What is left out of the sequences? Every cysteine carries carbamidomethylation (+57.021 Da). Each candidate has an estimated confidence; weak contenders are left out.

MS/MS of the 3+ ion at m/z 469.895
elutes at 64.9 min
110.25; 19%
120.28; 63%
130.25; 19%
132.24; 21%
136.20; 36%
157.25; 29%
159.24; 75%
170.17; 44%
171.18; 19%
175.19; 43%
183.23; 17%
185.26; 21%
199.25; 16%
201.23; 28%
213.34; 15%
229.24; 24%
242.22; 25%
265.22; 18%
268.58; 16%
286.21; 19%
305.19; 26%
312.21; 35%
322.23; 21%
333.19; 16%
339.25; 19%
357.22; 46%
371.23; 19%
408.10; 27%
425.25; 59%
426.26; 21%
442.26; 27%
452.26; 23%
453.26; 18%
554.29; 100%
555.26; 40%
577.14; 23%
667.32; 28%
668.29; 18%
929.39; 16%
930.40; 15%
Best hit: WYEDFIELHR (99%)
Molecular formula: C67H90N16O18
Explained intensity: 44%
Bond coverage: 6 of 9
Taxon: Salmonella phage
Peak identities:
110.25; 19% = ?
120.28; 63% = ?
130.25; 19% = ?
132.24; 21% = ?
136.20; 36% = immonium Y
157.25; 29% = ?
159.24; 75% = immonium W
170.17; 44% = ?
171.18; 19% = ?
175.19; 43% = y1
183.23; 17% = ?
185.26; 21% = ?
199.25; 16% = ?
201.23; 28% = ?
213.34; 15% = y3^2
229.24; 24% = ?
242.22; 25% = ?
265.22; 18% = ?
268.58; 16% = ?
286.21; 19% = ?
305.19; 26% = ?
312.21; 35% = y2
322.23; 21% = a2
333.19; 16% = ?
339.25; 19% = ?
357.22; 46% = ?
371.23; 19% = b5^2
408.10; 27% = ?
425.25; 59% = y3
426.26; 21% = y3+i
442.26; 27% = ?
452.26; 23% = ?
453.26; 18% = ?
554.29; 100% = y4
555.26; 40% = y4+i
577.14; 23% = ?
667.32; 28% = y5
668.29; 18% = ?
929.39; 16% = y7
930.40; 15% = ?

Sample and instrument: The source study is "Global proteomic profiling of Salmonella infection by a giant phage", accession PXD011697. Taxon: Salmonella phage SPN3US. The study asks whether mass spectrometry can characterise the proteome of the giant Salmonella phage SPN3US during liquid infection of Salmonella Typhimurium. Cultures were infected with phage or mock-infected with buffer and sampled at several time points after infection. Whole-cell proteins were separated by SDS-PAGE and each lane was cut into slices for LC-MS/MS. The sample: material: cells; medium: M9CA medium with glucose. The peptides come from proteins digested with trypsin. Instrument for these spectra: Orbitrap Fusion Lumos. Fragment tolerance: 0.5 m/z.